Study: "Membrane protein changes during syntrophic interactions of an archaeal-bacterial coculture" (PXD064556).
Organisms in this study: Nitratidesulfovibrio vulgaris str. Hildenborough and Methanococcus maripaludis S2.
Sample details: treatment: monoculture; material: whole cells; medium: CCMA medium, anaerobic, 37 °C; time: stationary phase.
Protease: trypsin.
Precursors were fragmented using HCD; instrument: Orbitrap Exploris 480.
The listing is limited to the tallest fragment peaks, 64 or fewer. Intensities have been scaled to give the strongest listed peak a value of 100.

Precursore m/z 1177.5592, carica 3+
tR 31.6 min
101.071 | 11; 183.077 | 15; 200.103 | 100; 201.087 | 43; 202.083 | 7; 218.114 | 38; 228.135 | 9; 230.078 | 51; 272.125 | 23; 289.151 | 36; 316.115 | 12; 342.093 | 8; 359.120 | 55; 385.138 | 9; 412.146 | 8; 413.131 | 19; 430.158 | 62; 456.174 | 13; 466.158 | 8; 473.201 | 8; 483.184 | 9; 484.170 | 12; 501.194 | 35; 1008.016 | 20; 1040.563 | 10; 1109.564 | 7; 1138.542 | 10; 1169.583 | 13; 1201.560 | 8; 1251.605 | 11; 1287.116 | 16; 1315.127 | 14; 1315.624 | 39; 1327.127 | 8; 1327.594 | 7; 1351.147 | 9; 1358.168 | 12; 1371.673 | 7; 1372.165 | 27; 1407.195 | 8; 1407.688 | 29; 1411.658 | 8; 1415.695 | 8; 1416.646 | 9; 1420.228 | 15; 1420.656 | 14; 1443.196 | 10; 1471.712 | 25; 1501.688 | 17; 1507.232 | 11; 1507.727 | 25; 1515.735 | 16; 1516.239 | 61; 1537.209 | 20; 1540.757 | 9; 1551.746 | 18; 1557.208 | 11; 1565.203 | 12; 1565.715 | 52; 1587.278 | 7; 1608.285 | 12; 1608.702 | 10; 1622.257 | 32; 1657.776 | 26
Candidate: NDEAAPLELRGPNYPNYAMNVGHQGEYAGIAQA
Confidence: 90%
Modified residues: none
Elemental formula: C153H228N44O51S
Theoretical neutral mass: 3529.6321 Da
Cleavages seen: 9 of 32
Observed mass: 3529.656 Da
Specificity: one end was not made by the enzyme
Ion assignments: 218.114 [y2]; 289.151 [y3]; 1201.560 [y12]; 1515.735 [y28++]; 230.078 [b2]; 359.120 [b3]; 430.158 [b4]; 501.194 [b5]; 1109.564 [b10]; 1565.203 [b29++]; 200.103 [y2-H2O]; 201.087 [y2-NH3]; 272.125 [y3-NH3]; 1507.232 [y28-NH3++]; 342.093 [b3-NH3]; 412.146 [b4-H2O]; 413.131 [b4-NH3]; 483.184 [b5-H2O]; 484.170 [b5-NH3]; 202.083 [a2]; 473.201 [a5]; 316.115 [internal DEA]; 101.071 [immonium Q]; 1507.727 [y28-NH3++ M+1]